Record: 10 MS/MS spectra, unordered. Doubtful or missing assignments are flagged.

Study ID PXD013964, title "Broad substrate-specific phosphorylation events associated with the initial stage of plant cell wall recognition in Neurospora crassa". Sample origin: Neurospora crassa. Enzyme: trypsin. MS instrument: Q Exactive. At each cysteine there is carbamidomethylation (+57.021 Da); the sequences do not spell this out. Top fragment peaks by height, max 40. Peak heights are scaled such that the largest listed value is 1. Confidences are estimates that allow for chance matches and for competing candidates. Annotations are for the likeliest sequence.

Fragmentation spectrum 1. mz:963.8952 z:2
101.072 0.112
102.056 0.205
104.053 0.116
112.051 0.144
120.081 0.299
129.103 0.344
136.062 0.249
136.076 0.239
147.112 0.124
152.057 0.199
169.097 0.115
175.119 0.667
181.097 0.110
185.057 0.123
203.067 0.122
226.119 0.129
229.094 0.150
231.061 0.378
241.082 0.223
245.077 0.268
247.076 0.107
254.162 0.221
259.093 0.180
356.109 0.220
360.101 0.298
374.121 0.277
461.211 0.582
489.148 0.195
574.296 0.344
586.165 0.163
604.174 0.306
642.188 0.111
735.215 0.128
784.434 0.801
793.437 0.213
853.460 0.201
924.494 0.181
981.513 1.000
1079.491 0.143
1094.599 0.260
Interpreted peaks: {"981.513": "y10-98", "784.434": "y7", "175.119": "y1", "461.211": "y4", "231.061": "b2", "574.296": "y5", "604.174": "b5", "360.101": "b3", "374.121": "int. DEE", "245.077": "int. DE", "1094.599": "y11-98", "241.082": "int. EE-18", "356.109": "int. DEE-18", "102.056": "Imm-E", "853.460": "y8-98", "489.148": "b4", "924.494": "y9-98", "259.093": "int. EE", "586.165": "b5-18", "1079.491": "y10", "735.215": "b6", "203.067": "a2", "104.053": "Imm-M", "247.076": "int. DM"}
Likeliest peptide: DDEEDMIGAS(ph)PILGNDR
Match probability: 0.99
Formula: C74H120N21O35PS; Intensity explained: 72%; Protein: M-phase inducer phosphatase (NCU02496, Q7SG68); Taxon: Neurospora crassa

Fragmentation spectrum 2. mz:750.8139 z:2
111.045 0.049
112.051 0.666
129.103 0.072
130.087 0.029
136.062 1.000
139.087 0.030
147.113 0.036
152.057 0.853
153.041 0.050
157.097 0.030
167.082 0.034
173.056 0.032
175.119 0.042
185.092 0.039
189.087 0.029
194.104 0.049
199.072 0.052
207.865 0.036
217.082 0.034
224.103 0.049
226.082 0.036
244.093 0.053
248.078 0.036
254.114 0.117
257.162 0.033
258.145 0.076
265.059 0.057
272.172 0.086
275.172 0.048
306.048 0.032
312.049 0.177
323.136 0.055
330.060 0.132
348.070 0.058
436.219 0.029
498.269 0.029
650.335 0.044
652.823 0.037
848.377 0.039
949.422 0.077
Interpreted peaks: {"254.114": "b3-98", "949.422": "y8", "258.145": "y2-17", "129.103": "y1-18", "265.059": "b2", "275.172": "y2", "848.377": "y7", "147.113": "y1", "167.082": "b2-98", "257.162": "y2-18", "130.087": "y1-17"}
Likeliest peptide: S(ph)PSSITTNDQDQK
Match probability: 0.75
Could also be: SPSS(ph)ITTNDQDQK 0.05; SPS(ph)SITTNDQDQK 0.05
Positional isomers that this scan does not fully resolve.
Protein: Protein phosphatase 2C homolog 2 (NCU04600, V5INS2); Taxon: Neurospora crassa

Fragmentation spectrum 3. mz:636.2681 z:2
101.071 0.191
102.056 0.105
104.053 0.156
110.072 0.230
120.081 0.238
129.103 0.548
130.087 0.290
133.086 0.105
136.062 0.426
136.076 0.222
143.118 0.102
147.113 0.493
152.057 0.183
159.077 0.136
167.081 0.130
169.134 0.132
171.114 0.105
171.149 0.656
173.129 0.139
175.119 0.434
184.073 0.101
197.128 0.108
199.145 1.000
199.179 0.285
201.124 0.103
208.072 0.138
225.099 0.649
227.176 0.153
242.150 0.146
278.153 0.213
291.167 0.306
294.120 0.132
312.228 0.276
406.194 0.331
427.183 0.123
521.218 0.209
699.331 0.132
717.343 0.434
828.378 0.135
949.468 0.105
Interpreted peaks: {"225.099": "b2", "129.103": "y1-18", "147.113": "y1", "130.087": "y1-17", "110.072": "Imm-H", "278.153": "y2", "104.053": "Imm-M", "294.120": "b3-98", "102.056": "Imm-E", "949.468": "y9-98"}
Likeliest peptide: SHS(ph)SSVSELMK
Match probability: 0.70
Could also be: SHSS(ph)SVSELMK 0.10; SHSSS(ph)VSELMK 0.05; something unlisted 0.15
Positional isomers that this scan does not fully resolve.
Protein: C2 domain-containing protein (ham-10, Q7RUV0); Taxon: Neurospora crassa

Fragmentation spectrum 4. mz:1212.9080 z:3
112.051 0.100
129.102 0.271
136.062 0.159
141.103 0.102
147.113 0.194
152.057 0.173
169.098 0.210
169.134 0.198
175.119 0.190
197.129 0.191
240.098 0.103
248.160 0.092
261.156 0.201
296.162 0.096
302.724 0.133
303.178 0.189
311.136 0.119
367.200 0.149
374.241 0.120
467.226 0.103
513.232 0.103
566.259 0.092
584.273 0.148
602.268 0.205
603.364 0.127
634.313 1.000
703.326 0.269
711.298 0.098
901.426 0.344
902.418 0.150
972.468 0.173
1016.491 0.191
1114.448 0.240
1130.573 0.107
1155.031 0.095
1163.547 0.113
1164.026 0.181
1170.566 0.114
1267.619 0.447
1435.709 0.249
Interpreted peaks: {"634.313": "y12(2+)", "1267.619": "y12", "901.426": "y8", "129.102": "y1-18", "703.326": "y6", "1435.709": "y14", "169.098": "int. AP", "169.134": "int. PV-28", "147.113": "y1", "197.129": "int. PV", "972.468": "y9", "367.200": "int. APPT", "584.273": "b7-18", "1170.566": "y11", "513.232": "b6-18", "141.103": "int. AP-28", "296.162": "int. PTP", "248.160": "y2"}
Likeliest peptide: SLGDASAPATS(ph)PTPDSGSPVIAAAPAPPTAPTPNDETK
Match probability: 0.25
Could also be: SLGDASAPATSPTPDSGS(ph)PVIAAAPAPPTAPTPNDETK 0.15; SLGDASAPATSPT(ph)PDSGSPVIAAAPAPPTAPTPNDETK 0.10; something unlisted 0.50
Positional isomers that this scan does not fully resolve.

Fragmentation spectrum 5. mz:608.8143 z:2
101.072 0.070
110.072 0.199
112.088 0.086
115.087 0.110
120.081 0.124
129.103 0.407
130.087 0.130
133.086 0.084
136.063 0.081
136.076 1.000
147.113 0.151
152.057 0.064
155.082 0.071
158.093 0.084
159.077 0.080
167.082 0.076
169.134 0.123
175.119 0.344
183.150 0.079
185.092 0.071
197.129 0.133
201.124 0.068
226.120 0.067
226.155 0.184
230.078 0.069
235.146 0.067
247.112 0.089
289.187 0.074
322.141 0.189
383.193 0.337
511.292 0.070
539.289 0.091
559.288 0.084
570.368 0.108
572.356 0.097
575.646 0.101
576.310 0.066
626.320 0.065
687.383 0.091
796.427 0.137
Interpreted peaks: {"136.076": "Imm-Y", "129.103": "y1-18", "322.141": "b3", "147.113": "y1", "796.427": "y8", "130.087": "y1-17", "539.289": "y5", "159.077": "b2", "289.187": "y3", "201.124": "y2-17", "626.320": "y6"}
Likeliest peptide: TGYVGISSYAAK
Match probability: 0.99
Formula: C55H85N13O18; Intensity explained: 43%; Protein: Glycine cleavage system H protein (NCU08877, Q7S790); Taxon: Neurospora crassa

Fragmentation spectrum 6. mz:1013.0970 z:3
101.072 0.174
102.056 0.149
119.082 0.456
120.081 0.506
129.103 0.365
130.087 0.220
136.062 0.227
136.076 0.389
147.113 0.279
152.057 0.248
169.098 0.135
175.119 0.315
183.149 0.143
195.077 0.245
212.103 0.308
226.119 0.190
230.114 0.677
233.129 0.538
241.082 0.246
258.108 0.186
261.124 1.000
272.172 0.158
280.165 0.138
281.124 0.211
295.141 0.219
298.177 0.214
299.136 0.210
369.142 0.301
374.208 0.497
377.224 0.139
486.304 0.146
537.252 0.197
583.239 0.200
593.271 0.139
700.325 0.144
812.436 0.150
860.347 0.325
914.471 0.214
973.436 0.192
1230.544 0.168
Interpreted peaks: {"230.114": "b2", "374.208": "int. PYL", "136.076": "Imm-Y", "129.103": "y1-18", "860.347": "y6", "212.103": "b2-18", "147.113": "y1", "130.087": "y1-17", "281.124": "int. SPN-18", "299.136": "int. SPN", "537.252": "y4", "973.436": "y7", "258.108": "int. GAE", "101.072": "Imm-Q", "1230.544": "y10", "102.056": "Imm-E", "700.325": "y5", "377.224": "y3"}
Likeliest peptide: TQPYLPNS(ph)PQSPNTSDGAEICYCMVK
Match probability: 0.30
Could also be: TQPYLPNSPQS(ph)PNTSDGAEICYCMVK 0.30; TQPYLPNSPQSPNTS(ph)DGAEICYCMVK 0.15; TQPYLPNSPQSPNT(ph)SDGAEICYCMVK 0.10
Positional isomers that this scan does not fully resolve.
Protein: CP2 transcription factor (csp-2, V5IKI9); Taxon: Neurospora crassa

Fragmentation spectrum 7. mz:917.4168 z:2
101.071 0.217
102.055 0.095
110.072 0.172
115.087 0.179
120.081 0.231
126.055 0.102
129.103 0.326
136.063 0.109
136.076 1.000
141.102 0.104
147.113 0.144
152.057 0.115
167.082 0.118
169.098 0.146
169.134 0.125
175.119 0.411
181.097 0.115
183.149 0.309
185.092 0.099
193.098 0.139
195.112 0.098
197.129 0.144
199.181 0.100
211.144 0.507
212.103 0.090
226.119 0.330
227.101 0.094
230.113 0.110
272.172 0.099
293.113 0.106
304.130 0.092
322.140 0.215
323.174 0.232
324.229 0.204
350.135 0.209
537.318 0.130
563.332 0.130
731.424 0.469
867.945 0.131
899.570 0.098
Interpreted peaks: no assignments
Likeliest peptide: unidentified

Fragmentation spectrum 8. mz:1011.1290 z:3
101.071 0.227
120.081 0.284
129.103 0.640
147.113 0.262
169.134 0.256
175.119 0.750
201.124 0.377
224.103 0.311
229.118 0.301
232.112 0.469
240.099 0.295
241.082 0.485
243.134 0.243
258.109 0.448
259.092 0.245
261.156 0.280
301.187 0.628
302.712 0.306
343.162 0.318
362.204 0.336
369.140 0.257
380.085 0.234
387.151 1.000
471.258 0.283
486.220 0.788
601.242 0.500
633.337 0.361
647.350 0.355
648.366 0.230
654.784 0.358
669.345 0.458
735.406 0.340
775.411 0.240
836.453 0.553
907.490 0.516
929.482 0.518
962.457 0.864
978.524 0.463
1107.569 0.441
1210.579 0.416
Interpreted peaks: {"175.119": "y1", "929.482": "y9", "1210.579": "y12-98", "654.784": "y12(2+)", "647.350": "y6", "343.162": "b4-18", "120.081": "Imm-F", "775.411": "y7", "101.071": "Imm-Q"}
Likeliest peptide: TSTASDFSTQEQVLEVPDS(ph)PGQGSTNLR
Match probability: 0.60
Could also be: something unlisted 0.40

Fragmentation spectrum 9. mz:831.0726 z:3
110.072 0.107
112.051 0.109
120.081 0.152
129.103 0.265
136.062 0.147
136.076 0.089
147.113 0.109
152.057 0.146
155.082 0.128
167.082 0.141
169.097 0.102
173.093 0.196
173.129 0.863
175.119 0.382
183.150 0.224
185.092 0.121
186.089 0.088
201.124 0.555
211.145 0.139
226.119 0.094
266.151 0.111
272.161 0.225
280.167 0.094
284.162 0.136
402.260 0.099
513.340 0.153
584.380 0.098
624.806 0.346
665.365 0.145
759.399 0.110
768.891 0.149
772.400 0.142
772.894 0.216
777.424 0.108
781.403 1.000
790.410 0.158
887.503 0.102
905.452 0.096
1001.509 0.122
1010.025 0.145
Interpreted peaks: {"173.129": "y3(2+)", "129.103": "y1-18", "513.340": "y5", "147.113": "y1", "584.380": "y6"}
Likeliest peptide: WEDRVPSNQSATGS(ph)QAIAPAVVK
Match probability: 0.25
Could also be: WEDRVPSNQSAT(ph)GSQAIAPAVVK 0.15; WEDRVPSNQS(ph)ATGSQAIAPAVVK 0.10; WEDRVPS(ph)NQSATGSQAIAPAVVK 0.05; something unlisted 0.45
Positional isomers that this scan does not fully resolve.

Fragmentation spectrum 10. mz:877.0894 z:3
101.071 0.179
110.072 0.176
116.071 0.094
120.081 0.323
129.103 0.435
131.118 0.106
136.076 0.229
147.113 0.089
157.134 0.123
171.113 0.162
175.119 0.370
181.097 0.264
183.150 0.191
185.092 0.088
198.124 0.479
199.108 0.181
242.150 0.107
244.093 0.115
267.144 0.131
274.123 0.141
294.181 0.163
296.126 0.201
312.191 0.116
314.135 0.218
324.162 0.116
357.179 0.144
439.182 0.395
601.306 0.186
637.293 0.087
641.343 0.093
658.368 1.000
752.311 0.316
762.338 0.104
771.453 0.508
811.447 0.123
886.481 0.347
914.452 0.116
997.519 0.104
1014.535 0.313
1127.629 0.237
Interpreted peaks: {"658.368": "y5", "771.453": "y6", "439.182": "int. PPED", "175.119": "y1", "886.481": "y7", "1014.535": "y8", "1127.629": "y9", "314.135": "int. DPT", "296.126": "int. DPT-18", "101.071": "Imm-Q", "294.181": "int. PTL-18", "357.179": "int. LQD", "312.191": "int. PTL", "997.519": "y8-17", "641.343": "y5-17"}
Likeliest peptide: GSSKPPEDPT(ph)DPTLLQDIPSWLR
Match probability: 0.25
Could also be: GSS(ph)KPPEDPTDPTLLQDIPSWLR 0.20; GS(ph)SKPPEDPTDPTLLQDIPSWLR 0.20; GSSKPPEDPTDPT(ph)LLQDIPSWLR 0.20
Positional isomers that this scan does not fully resolve.
Protein: RNA-binding protein VTS1 (vts1, Q7RZQ3); Taxon: Neurospora crassa